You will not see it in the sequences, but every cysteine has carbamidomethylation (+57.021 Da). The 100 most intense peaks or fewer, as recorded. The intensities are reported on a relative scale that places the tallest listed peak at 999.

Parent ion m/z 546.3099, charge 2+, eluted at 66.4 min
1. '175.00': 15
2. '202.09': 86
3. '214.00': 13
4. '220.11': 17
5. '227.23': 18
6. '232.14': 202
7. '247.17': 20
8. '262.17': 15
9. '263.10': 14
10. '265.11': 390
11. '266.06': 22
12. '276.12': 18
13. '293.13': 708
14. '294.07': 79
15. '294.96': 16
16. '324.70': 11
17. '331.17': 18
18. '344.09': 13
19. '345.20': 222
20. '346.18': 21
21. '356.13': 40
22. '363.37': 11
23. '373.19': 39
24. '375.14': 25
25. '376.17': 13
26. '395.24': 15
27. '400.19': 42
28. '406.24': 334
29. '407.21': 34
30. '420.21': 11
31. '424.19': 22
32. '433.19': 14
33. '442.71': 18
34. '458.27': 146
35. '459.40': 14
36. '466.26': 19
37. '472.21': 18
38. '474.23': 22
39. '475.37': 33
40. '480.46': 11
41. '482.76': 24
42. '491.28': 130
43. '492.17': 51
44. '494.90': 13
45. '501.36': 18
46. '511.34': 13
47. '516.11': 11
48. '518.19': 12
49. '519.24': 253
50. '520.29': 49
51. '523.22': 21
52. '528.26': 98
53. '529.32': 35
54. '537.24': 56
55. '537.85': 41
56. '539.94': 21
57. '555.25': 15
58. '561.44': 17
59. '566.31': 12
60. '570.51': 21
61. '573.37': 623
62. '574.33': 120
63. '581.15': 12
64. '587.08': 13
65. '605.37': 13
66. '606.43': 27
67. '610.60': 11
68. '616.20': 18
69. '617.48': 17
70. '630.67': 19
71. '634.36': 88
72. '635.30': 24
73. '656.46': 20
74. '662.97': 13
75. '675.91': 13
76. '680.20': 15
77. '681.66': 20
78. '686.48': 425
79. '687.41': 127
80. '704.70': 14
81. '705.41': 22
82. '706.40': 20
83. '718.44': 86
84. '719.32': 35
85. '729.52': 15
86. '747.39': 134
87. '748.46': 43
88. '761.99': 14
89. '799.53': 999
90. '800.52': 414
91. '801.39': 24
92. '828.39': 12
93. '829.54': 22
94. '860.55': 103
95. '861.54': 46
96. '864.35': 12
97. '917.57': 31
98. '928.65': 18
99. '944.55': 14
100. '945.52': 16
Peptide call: YELLDIIGR [high]
Chemical formula: C50H82N12O15
Precursor error: +2.7 ppm
Share of listed intensity explained: 77%
Backbone bonds with an ion: 7 of 8
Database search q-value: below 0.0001
Observed mass: 1090.605 Da
Order taken from the database: Y1-E2
Annotation: 232.14: y2 | 265.11: a2 | 293.13: b2 | 345.20: y3 | 406.24: b3 | 407.21: b3 isotope | 458.27: y4 | 459.40: y4 isotope | 491.28: a4 | 519.24: b4 | 520.29: b4 isotope | 573.37: y5 | 574.33: y5 isotope | 606.43: a5 | 634.36: b5 | 635.30: b5 isotope | 686.48: y6 | 687.41: y6 isotope | 747.39: b6 | 748.46: b6 isotope | 799.53: y7 | 800.52: y7 isotope | 860.55: b7 | 861.54: b7 isotope | 917.57: b8

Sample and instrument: Source organism: Cutibacterium granulosum DSM 20700. Protease used: trypsin. Acquired on Orbitrap Fusion Lumos with CID. Fragments were measured at unit resolution, so match them within 0.5 m/z.